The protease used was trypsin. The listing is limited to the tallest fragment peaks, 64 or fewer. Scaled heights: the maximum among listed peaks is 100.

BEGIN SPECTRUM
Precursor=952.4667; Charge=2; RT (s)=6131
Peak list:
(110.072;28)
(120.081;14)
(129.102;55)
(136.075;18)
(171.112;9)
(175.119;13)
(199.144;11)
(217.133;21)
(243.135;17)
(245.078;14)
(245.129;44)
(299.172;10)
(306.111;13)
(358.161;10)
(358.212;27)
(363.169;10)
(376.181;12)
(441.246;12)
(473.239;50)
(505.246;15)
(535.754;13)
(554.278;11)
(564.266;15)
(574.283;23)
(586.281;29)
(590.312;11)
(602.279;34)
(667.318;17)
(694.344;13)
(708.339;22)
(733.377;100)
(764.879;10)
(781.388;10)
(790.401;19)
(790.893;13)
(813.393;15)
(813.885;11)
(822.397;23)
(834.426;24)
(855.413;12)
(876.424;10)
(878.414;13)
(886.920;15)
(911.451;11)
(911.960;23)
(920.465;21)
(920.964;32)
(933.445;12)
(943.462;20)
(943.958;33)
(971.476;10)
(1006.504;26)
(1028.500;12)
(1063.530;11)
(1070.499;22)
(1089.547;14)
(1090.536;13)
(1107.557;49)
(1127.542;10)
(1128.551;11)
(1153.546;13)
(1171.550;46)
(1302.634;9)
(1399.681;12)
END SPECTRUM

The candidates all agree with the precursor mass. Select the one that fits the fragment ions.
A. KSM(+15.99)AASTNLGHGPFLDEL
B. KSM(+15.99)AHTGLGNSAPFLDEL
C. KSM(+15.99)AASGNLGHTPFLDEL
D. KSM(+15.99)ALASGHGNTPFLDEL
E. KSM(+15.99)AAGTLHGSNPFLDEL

Pick C, KSM(+15.99)AASGNLGHTPFLDEL. Per candidate, the matched b and y ions number 12 for A, 8 for B, 17 for C, 11 for D and 11 for E.

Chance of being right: 99%
Peak labels:
imm(H) 110.072
imm(F) 120.081
int. LG 171.112
int. PF-CO 217.133
y2-H2O 243.135
int. DE 245.078
int. PF 245.129
b3-CH4SO 299.172
int. SM(+15.99)A 306.111
y3-H2O 358.161
int. PFL 358.212
b3 363.169
b5-CH4SO 441.246
int. PFLD 473.239
b5 505.246
b11^2 535.754
b12^2 586.281
int. PFLDE 602.279
b14^2 708.339
y6 733.377
b15^2 764.879
b16-H2O^2 813.393
b16-NH3^2 813.885
b16^2 822.397
y7 834.426
b9 876.424
b17-NH3^2 878.414
b17^2 886.920
precursor-CH4SO^2 920.465
precursor-CH4SO^2 iso1 920.964
b10 933.445
precursor-H2O^2 943.462
precursor-NH3^2 943.958
y8 971.476
b11-CH4SO 1006.504
y9 1028.500
b11 1070.499
b12-CH4SO 1107.557
b12-H2O 1153.546
b12 1171.550
y13 1399.681